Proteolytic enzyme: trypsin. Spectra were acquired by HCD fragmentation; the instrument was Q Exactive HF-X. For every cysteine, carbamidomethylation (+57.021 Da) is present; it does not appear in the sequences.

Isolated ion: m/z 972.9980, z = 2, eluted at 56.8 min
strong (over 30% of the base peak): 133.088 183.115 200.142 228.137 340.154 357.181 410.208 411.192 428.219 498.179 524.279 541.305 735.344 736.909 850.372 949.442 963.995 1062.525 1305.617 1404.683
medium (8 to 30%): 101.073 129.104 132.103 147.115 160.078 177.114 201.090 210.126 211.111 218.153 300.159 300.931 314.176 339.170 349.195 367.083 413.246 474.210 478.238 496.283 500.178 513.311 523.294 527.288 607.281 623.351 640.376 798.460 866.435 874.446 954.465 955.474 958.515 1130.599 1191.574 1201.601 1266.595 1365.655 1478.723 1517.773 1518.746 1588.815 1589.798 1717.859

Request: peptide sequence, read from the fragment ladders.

Precursor at m/z 972.9980 and 2+, hence neutral mass 1943.981 Da.

Start at 19.018 (water plus a proton) and follow the y series from the C-terminus:
y1 147.115: +128.097 = K
y2 218.153: +71.038 = A
y3 349.195: +131.042 = M
y4 478.238: +129.043 = E
y5 607.281: +129.043 = E
y6 735.344: +128.063 = Q
y7 850.372: +115.028 = D
y8 949.442: +99.070 = V
y9 1062.525: +113.083 = L/I
y10 1191.574: +129.049 = E
y11 1305.617: +114.043 = N
y12 1404.683: +99.066 = V
y13 1517.773: +113.090 = L/I
y14 1588.815: +71.042 = A
y15 1717.859: +129.044 = E
Going from the last y ion to the whole peptide (MH+): 227.13 = a gap that could be A + R, or L/I + N, or Q + V

b-ion ladder, read starting at the N-terminus, from a single proton (1.007):
b2 228.137: +227.130 = a gap that could be A + R, or L/I + N, or Q + V
b3 357.181: +129.044 = E
b4 428.219: +71.038 = A
b5 541.305: +113.086 = L/I
b6 640.376: +99.071 = V

These steps get as far as [gap 227.130]EALVNELVDQEEMAK, leaving the gaps open. L is written for L/I.

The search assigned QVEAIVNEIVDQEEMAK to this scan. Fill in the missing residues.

The gap of 227.130 is QV, calculated 227.127.
The whole peptide comes to 1943.951 Da, against 1943.981 measured.

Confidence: 99%
Assigned peaks: 147.115 is y1 | 218.153 is y2 | 349.195 is y3 | 478.238 is y4 | 607.281 is y5 | 735.344 is y6 | 850.372 is y7 | 949.442 is y8 | 1062.525 is y9 | 1191.574 is y10 | 1305.617 is y11 | 1404.683 is y12 | 1517.773 is y13 | 1588.815 is y14 | 1717.859 is y15 | 228.137 is b2 | 357.181 is b3 | 428.219 is b4 | 541.305 is b5 | 640.376 is b6 | 129.104 is y1-H2O | 210.126 is b2-H2O | 211.111 is b2-NH3 | 339.170 is b3-H2O | 340.154 is b3-NH3 | 410.208 is b4-H2O | 411.192 is b4-NH3 | 523.294 is b5-H2O | 524.279 is b5-NH3 | 623.351 is b6-NH3 | 866.435 is b8-NH3 | 101.073 is a1 | 200.142 is a2 | 513.311 is a5 | 963.995 is prec-H2O^2 | 201.090 is internal EA | 300.159 is internal VEA | 314.176 is internal EAI | 413.246 is internal VEAI